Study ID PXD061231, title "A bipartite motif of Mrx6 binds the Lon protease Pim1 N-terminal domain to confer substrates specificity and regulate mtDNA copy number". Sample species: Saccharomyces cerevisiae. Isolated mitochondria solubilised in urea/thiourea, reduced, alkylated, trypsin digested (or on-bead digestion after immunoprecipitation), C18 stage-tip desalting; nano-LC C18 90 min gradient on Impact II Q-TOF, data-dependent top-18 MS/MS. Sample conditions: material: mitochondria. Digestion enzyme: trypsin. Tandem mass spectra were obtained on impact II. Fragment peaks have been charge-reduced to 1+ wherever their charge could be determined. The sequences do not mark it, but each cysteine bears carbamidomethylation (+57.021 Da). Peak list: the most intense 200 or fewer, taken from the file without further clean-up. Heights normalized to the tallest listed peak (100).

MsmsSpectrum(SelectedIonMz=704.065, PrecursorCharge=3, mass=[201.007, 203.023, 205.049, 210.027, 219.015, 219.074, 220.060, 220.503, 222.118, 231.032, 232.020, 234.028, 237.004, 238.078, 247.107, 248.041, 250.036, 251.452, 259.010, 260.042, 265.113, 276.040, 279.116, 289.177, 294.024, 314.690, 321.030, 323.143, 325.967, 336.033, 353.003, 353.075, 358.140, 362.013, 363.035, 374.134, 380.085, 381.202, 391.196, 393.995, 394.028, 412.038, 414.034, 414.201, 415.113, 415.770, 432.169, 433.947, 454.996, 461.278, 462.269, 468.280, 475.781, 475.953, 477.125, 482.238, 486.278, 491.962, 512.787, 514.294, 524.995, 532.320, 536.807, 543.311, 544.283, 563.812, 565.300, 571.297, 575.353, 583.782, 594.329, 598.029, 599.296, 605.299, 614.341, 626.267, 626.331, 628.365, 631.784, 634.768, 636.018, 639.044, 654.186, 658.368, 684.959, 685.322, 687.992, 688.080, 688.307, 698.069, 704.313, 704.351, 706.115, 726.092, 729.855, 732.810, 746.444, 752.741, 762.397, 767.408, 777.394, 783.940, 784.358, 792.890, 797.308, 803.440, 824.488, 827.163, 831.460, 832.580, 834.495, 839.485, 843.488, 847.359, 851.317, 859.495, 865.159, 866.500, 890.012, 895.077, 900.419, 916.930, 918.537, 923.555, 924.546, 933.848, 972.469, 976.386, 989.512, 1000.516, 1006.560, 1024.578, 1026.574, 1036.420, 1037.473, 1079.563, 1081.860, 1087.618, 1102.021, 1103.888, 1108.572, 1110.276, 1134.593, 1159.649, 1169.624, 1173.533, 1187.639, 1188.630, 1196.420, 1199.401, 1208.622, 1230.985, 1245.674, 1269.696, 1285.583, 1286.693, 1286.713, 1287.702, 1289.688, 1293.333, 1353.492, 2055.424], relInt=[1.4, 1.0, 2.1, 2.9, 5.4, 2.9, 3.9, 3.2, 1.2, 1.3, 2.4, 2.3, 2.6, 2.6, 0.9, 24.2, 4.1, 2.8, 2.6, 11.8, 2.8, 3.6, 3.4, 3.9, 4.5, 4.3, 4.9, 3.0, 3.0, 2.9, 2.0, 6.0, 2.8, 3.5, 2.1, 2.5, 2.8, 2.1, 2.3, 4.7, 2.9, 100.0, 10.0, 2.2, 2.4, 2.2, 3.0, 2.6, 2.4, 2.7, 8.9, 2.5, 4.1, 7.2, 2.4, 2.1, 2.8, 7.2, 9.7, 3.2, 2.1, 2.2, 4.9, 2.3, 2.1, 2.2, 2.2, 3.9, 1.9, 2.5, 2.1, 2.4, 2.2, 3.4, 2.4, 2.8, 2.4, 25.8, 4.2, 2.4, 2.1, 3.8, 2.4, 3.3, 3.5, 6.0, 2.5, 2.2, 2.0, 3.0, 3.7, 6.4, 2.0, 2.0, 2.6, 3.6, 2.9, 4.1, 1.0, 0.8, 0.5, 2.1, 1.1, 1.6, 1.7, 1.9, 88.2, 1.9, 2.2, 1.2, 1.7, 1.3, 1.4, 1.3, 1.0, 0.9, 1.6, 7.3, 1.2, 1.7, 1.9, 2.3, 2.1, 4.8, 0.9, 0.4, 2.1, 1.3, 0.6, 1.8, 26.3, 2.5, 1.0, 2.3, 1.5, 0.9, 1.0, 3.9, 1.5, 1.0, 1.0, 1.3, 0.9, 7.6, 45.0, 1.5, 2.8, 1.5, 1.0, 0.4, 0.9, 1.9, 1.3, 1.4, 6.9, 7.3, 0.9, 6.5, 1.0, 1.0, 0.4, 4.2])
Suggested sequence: DAKPIEVLGTYVPVPSPVTK [90%]
Formula: C98H160N22O29; Monoisotopic mass: 2109.1722 Da; Backbone bonds with an ion: 6 of 19; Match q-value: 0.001; Protein match: Small ribosomal subunit protein bS16m (MRPS16, Q02608); Taxon: Saccharomyces cerevisiae; Neutral mass: 2109.173 Da
Ions assigned: y6 at 628.37; y6²⁺ at 314.69; y8 at 824.49; y9 at 923.56; b8 at 866.50; b9²⁺ at 462.27; b10 at 1024.58; b10²⁺ at 512.79; b11 at 1187.64; b11²⁺ at 594.33; b12 at 1286.69; y5-NH3 at 514.29; y12-NH3²⁺ at 614.34; y17-NH3²⁺ at 890.01; b10-H2O at 1006.56; b11-H2O at 1169.62; b12-NH3 at 1269.70; prec-H2O³⁺ at 698.07; internal-KPIE at 468.28; b12 13C at 1287.70